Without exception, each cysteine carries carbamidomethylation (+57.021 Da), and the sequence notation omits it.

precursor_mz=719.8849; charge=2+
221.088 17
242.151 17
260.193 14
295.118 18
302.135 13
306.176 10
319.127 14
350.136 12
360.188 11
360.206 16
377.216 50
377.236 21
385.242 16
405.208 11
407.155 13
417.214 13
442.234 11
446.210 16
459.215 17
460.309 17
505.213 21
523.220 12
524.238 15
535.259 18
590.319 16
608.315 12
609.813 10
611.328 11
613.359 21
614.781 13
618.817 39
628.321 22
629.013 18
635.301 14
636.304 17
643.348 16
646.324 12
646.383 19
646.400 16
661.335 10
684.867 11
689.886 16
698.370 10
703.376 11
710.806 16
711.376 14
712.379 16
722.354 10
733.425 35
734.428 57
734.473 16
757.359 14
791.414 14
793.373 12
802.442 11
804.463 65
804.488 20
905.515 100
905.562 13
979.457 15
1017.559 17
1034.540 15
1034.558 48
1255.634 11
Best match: ALGYETASWSLIK (prob. 0.99)
Formula: C67H103N15O20 | Calculated mass: 1437.7504 Da | Precursor error: +3.4 ppm | Backbone bonds with an ion: 8 of 12 | Source protein: BPI fold containing family B member 1 (BPIFB1, A0A4X1T1S8) | Position in protein: 448-460 | Taxon: Sus scrofa | Measured neutral mass: 1437.755 Da | Order not fixed by the main ion series: A1-G3, S10-L11, I12-K13
Fragment ions:
221.088 17 ?
242.151 17 b3
260.193 14 y2
295.118 18 ?
302.135 13 internal ETA
306.176 10 ?
319.127 14 ?
350.136 12 internal GYE
360.188 11 ?
360.206 16 ?
377.216 50 a4
377.236 21 ?
385.242 16 ?
405.208 11 b4
407.155 13 ?
417.214 13 ?
442.234 11 ?
446.210 16 ?
459.215 17 ?
460.309 17 y4
505.213 21 ?
523.220 12 ?
524.238 15 ?
535.259 18 ?
590.319 16 ?
608.315 12 ?
609.813 10 ?
611.328 11 ?
613.359 21 ?
614.781 13 ?
618.817 39 y11-H2O²⁺
628.321 22 ?
629.013 18 ?
635.301 14 b6
636.304 17 ?
643.348 16 ?
646.324 12 ?
646.383 19 ?
646.400 16 y5
661.335 10 ?
684.867 11 ?
689.886 16 ?
698.370 10 ?
703.376 11 ?
710.806 16 ?
711.376 14 precursor-NH3²⁺
712.379 16 ?
722.354 10 ?
733.425 35 y6
734.428 57 ?
734.473 16 ?
757.359 14 ?
791.414 14 ?
793.373 12 b8
802.442 11 ?
804.463 65 y7
804.488 20 ?
905.515 100 y8
905.562 13 ?
979.457 15 b9
1017.559 17 ?
1034.540 15 ?
1034.558 48 y9
1255.634 11 ?

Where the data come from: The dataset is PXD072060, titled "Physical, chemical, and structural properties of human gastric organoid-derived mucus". The study's record names Homo sapiens and Sus scrofa domesticus. Protease used: trypsin. The mass spectrometer was Bruker Daltonics timsTOF series.